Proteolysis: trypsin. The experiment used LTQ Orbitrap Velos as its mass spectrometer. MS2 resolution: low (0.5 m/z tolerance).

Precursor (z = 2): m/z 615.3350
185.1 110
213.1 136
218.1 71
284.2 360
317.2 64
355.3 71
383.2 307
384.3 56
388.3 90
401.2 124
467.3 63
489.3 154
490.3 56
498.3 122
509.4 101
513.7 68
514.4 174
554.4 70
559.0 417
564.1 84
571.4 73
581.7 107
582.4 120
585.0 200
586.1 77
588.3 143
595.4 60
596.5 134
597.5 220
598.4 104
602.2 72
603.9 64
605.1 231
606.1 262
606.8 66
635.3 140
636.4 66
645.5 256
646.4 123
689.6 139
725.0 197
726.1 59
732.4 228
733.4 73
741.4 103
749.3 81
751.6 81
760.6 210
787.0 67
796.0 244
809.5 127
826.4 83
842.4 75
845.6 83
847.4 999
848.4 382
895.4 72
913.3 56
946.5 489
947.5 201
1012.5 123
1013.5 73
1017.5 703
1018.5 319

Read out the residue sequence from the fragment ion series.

The precursor appears at m/z 615.3350 with charge 2+; its neutral mass is 1228.655 Da.

y series read C-terminus first; origin at water plus a proton (19.018):
y2 218.1: +199.1 = a gap consistent with A + K/Q
y3 317.2: +99.1 = V
y4 388.3: +71.1 = A
y5 489.3: +101.0 = T
y6 588.3: +99.0 = V
y7 645.5: +57.2 = G
y8 732.4: +86.9 = S
y9 847.4: +115.0 = D
y10 946.5: +99.1 = V
y11 1017.5: +71.0 = A
Going from the last y ion to the whole peptide (MH+): 212.2 = a gap consistent with D + P, or L/I + V

b series from the N-terminal end, starting value H+ (1.007):
b2 213.1: +212.1 = a gap consistent with D + P, or L/I + V
b3 284.2: +71.1 = A
b4 383.2: +99.0 = V
b5 498.3: +115.1 = D
b? 741.4: +243.1 = a gap consistent with D + K/Q, or E + N, or G + W, or R + S
b? 842.4: +101.0 = T
b? 1012.5: +170.1 = a gap consistent with A + V, or G + L/I
Beyond the last b ion, up to the whole peptide (MH+, less water): 199.2 = a gap consistent with A + K/Q

Combined: <212.1>AVDSGVTAV<199.1>. These steps give only the mass of each gap.

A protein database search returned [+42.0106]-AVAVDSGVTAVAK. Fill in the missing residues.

- [+42.0106]-AV: calculated 212.116, observed 212.1
- AK: calculated 199.132, observed 199.1
Calculated mass 1228.666 Da; observed 1228.655 Da.

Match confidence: 0.85
Assignments: a2 (185.1); b2 (213.1); y2 (218.1); b3 (284.2); y3 (317.2); a4 (355.3); b4 (383.2); b4 M+1 (384.3); y4 (388.3); y5 (489.3); y5 M+1 (490.3); b5 (498.3); y11++ (509.4); y12++ (559.0); y6-NH3 (571.4); y6 (588.3); y7 (645.5); y7 M+1 (646.4); y8 (732.4); y8 M+1 (733.4); b8 (741.4); b9 (842.4); y9 (847.4); y9 M+1 (848.4); b10-H2O (895.4); y10 (946.5); y10 M+1 (947.5); b11 (1012.5); b11 M+1 (1013.5); y11 (1017.5); y11 M+1 (1018.5)